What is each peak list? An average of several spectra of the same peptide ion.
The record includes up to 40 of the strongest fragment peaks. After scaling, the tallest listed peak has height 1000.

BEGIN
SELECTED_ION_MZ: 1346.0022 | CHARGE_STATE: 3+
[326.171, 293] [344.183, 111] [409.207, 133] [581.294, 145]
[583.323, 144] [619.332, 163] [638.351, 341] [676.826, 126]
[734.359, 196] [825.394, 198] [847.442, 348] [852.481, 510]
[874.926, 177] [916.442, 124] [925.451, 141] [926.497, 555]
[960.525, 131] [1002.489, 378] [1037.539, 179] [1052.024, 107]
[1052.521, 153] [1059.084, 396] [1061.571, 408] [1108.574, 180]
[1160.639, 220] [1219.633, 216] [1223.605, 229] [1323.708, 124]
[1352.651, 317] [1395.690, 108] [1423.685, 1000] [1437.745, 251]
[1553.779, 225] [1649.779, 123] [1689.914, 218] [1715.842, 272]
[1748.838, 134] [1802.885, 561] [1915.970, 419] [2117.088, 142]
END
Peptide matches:
  PAARPQETSVADEAPEVTATVISYDNYVTILDEETLK, probability 0.98
Modifications: none
Matched intensity: 70%
Residues whose order the peaks leave open: P1-V10, P15-E16, A19-V21, Y24-D25, E33-K37
Identified fragments:
619.33 → y5
734.36 → y6
847.44 → y7
960.53 → y8
1061.57 → y9
1160.64 → y10
1323.71 → y11
1437.75 → y12
1715.84 → y14
1802.89 → y15
1915.97 → y16
1037.54 → b10
1108.57 → b11
1223.61 → b12
1352.65 → b13
676.83 → b13^2+
1423.69 → b14
1649.78 → b16
825.39 → b16^2+
1748.84 → b17
874.93 → b17^2+
925.45 → b18^2+
916.44 → b18-H2O^2+
1002.49 → b20-H2O^2+
1052.02 → b21-H2O^2+
1052.52 → b21-NH3^2+
1395.69 → a14
326.17 → PEV internal
344.18 → ETL internal

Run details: Source species: Escherichia coli. Frag. method: HCD.